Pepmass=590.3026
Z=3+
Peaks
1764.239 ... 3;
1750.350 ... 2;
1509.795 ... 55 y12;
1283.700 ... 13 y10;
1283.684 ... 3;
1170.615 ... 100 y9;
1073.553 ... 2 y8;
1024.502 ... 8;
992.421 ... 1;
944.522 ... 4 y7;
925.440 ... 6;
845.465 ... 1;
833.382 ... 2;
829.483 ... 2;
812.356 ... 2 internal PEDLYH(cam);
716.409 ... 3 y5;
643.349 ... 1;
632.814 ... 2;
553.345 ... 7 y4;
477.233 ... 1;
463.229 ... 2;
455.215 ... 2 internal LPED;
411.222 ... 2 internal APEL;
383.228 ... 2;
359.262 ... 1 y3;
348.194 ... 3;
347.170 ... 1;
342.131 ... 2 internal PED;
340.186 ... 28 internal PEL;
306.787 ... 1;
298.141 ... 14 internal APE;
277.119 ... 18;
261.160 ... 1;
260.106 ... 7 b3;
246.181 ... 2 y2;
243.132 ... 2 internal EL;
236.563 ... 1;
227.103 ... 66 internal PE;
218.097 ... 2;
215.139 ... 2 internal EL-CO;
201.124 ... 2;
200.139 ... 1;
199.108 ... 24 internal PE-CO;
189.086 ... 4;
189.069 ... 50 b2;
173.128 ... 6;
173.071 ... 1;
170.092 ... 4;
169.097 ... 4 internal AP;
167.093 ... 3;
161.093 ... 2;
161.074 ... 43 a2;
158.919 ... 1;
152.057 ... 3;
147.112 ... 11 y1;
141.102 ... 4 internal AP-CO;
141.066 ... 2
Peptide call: GMAPELPEDLYH(cam)LVK (high)
PTMs: carbamidomethylation on H12
Theoretical neutral mass: 1767.8866 Da
Precursor error: -0.3 ppm
Bond coverage: 11 of 14

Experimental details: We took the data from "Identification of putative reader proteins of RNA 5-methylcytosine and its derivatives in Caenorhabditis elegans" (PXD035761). Species sampled: Caenorhabditis elegans. Experimental condition: material: whole worm lysate, RNA bait pulldown; time: gravid adult; medium: NGM plates with E. coli HB101. Protein cleavage by trypsin. MS used: Q Exactive. Note that fragments of known charge are reported as if singly charged.